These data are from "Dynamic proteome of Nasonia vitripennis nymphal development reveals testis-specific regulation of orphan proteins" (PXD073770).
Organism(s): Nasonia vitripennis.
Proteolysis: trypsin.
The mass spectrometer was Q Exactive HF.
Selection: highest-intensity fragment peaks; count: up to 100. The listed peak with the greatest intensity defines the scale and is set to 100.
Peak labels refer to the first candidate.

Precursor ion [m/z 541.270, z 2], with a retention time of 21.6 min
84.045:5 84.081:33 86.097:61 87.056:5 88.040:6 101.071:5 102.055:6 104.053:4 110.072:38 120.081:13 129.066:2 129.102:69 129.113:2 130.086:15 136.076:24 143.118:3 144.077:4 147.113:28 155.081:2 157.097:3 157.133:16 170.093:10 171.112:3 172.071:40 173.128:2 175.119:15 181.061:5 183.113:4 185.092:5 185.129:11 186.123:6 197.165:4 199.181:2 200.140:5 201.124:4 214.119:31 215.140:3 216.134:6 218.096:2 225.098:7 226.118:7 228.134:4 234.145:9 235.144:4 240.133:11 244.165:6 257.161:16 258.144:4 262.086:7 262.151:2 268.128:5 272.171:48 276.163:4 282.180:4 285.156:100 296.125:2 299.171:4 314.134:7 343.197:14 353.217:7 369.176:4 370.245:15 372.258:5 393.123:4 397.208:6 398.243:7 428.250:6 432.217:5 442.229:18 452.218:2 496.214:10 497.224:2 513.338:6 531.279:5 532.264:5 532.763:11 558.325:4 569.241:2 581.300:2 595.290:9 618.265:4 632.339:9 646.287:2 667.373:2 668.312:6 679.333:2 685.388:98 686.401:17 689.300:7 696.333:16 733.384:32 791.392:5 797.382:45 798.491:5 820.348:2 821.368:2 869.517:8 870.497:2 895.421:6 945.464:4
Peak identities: y1 = 175.12; y2 = 262.15; y4 = 496.21; y5 = 595.29; y6 = 696.33; y7 = 797.38; b2 = 172.07; b3 = 285.16; y4-CH4SO = 432.22; y6-CH4SO = 632.34; y7-CH4SO = 733.38; b3-NH3 = 268.13; b4-NH3 = 369.18; a1 = 87.06; a2 = 144.08; a3 = 257.16; parent-H2O²⁺ = 532.26; L/I immonium = 86.10; M immonium = 104.05; R immonium = 129.11
Candidate: NGITTVSM[Oxidation]SR
Est. probability: 0.99
Chemical formula: C42H76N14O17S | Theoretical neutral mass: 1080.5234 Da | Explained intensity: 33% | Cleavages seen: 7 of 9 | Residues the ladder does not order: N1-G2, S7-M8